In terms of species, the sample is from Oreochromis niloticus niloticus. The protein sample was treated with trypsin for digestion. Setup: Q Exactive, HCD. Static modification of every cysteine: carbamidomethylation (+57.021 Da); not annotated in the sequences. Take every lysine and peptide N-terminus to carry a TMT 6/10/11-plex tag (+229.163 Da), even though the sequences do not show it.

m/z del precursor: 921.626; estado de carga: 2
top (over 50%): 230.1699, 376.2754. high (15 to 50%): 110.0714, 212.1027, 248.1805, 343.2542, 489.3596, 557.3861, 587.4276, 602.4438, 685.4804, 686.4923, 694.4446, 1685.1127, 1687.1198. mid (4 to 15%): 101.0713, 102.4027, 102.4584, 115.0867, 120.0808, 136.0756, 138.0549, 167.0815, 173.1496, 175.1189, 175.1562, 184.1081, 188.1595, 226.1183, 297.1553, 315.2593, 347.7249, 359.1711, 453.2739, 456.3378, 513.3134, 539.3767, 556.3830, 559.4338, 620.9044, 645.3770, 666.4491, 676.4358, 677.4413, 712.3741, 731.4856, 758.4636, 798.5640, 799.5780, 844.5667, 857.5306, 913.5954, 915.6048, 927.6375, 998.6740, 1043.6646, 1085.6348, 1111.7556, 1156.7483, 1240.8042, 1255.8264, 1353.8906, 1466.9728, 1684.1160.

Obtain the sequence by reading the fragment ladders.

In neutral form, the 2+ precursor at m/z 921.626 has a mass of 1841.237 Da.

Take water plus a proton (19.018) as the start and read the y series from the C-terminus:
y1 376.2754: +357.2576 = K(+229.16)
y2 489.3596: +113.0842 = L/I
y3 602.4438: +113.0842 = L/I
y4 731.4856: +129.0418 = E
y5 844.5667: +113.0811 = L/I
y6 915.6048: +71.0381 = A
y7 1043.6646: +128.0598 = Q
y8 1156.7483: +113.0837 = L/I
y9 1255.8264: +99.0781 = V
Subtracting the last y ion from MH+: 586.42 = K(+229.16) with the terminal +229.16

In the b series, reading runs from the N-terminus and begins at a proton (1.007):
b1 587.4276: +586.4203 = K(+229.16) with the terminal +229.16
b2 686.4923: +99.0647 = V
b3 799.5780: +113.0857 = L/I
b4 927.6375: +128.0595 = Q
b5 998.6740: +71.0365 = A
b6 1111.7556: +113.0816 = L/I
b7 1240.8042: +129.0486 = E
b8 1353.8906: +113.0864 = L/I
b9 1466.9728: +113.0822 = L/I
What remains between the final b ion and the whole peptide (MH+, less water)? 357.26 = K(+229.16)

matched_peptide = KVLQALELLK; calculated_mass = 1841.232 Da. Note that the steps do not separate L from I.

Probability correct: 99%
Identified fragments: intact tag (230.17) | y(1) (376.28) | y(2) (489.36) | y(3) (602.44) | b(1) (587.43) | b(2) (686.49) | b(7)++ (620.90) | b(7) (1240.80) | b(3) (799.58) | b(8) (1353.89) | b(4) (927.64) | b(9) (1466.97) | b(8)++ (677.44) | y(5) (844.57) | b(5) (998.67) | immonium Q (101.07) | y(8) (1156.75) | b(6) (1111.76) | y(9) (1255.83) | y(6) (915.60) | y(4) (731.49) | b(6)++ (556.38) | y(7) (1043.66) | a(1) (559.43)